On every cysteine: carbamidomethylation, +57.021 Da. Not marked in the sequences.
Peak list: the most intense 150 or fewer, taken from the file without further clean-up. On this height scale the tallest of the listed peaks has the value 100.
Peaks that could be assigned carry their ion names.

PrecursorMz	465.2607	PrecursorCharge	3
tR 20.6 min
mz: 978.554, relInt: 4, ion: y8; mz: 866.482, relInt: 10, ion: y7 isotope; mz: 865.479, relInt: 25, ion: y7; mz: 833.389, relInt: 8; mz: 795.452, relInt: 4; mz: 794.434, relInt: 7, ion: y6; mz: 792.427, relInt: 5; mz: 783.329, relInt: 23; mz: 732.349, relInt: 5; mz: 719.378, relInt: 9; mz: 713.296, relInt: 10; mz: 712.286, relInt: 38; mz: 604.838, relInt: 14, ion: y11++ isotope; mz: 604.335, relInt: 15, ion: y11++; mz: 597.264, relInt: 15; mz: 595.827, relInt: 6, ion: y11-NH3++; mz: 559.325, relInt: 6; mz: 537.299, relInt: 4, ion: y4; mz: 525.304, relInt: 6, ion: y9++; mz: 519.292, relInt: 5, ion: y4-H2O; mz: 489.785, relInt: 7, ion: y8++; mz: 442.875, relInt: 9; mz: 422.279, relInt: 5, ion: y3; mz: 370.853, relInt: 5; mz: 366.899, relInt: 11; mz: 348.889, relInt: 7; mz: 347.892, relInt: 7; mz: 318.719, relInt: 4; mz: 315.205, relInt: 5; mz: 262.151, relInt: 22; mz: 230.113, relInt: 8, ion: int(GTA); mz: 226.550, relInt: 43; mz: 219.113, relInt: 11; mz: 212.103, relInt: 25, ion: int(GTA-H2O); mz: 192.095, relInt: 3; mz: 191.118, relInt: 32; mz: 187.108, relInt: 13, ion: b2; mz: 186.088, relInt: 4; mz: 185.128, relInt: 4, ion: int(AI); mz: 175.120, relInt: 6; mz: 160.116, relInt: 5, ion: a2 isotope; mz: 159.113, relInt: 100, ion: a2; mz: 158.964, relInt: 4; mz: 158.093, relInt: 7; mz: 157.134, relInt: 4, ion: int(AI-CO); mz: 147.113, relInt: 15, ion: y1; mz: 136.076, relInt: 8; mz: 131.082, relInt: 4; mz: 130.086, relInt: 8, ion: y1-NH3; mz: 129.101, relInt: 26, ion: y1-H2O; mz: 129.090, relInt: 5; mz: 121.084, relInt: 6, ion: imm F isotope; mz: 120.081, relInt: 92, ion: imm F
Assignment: SVGTAIAEKDFKK
How sure: 0.99
Modified residues: none
Elemental formula: C62H104N16O20
Calculated monoisotopic mass: 1392.7613 Da
Matched intensity: 56%
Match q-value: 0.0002
Order taken from the database: S1-V2, G3-T4, E8-K9, F11-K12

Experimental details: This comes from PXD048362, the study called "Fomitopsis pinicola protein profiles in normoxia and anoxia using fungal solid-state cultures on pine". The specimen is from Fomitopsis pinicola. enzyme=trypsin. The spectra were recorded on Orbitrap Exploris 480.